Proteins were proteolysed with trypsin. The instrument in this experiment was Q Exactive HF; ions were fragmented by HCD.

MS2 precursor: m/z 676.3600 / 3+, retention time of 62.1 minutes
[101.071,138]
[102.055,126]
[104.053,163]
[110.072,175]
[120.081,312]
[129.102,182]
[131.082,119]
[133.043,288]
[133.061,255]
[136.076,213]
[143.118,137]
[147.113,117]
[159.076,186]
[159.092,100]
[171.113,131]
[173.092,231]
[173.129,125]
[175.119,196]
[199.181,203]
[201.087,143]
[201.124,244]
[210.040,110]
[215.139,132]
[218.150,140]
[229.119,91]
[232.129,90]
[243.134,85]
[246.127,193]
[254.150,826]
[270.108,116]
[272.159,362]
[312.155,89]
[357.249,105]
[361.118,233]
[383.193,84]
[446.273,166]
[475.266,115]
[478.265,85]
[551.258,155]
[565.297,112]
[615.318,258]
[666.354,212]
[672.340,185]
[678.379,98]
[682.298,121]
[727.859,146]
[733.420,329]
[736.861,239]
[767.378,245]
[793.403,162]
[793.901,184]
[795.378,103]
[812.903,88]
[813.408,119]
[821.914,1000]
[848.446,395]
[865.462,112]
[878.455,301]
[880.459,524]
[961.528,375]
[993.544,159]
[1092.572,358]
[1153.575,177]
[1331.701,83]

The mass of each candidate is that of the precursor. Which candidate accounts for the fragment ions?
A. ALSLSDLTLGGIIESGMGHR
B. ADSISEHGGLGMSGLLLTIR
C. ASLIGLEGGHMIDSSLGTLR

Result: C, ASLIGLEGGHMIDSSLGTLR. Matched b and y ions: 4 for A, 1 for B and 14 for C.

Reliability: 99%
Annotation: 175.119 = y_1; 446.273 = y_4; 733.420 = y_7; 848.446 = y_8; 961.528 = y_9; 1092.572 = y_10; 615.318 = y_11 2+; 672.340 = y_13 2+; 736.861 = y_14 2+; 793.403 = y_15 2+; 821.914 = y_16 2+; 878.455 = y_17 2+; 159.076 = b_2; 272.159 = b_3; 727.859 = y_14-H2O 2+; 812.903 = y_16-H2O 2+; 813.408 = y_16-NH3 2+; 254.150 = b_3-H2O; 131.082 = a_2; 143.118 = int IG-CO; 171.113 = int IG; 173.129 = int SL-CO; 201.124 = int SL; 215.139 = int TL; 229.119 = int ID; 243.134 = int LE; 102.055 = immonium E; 104.053 = immonium M; 110.072 = immonium H; 793.901 = y_15 2+ 13C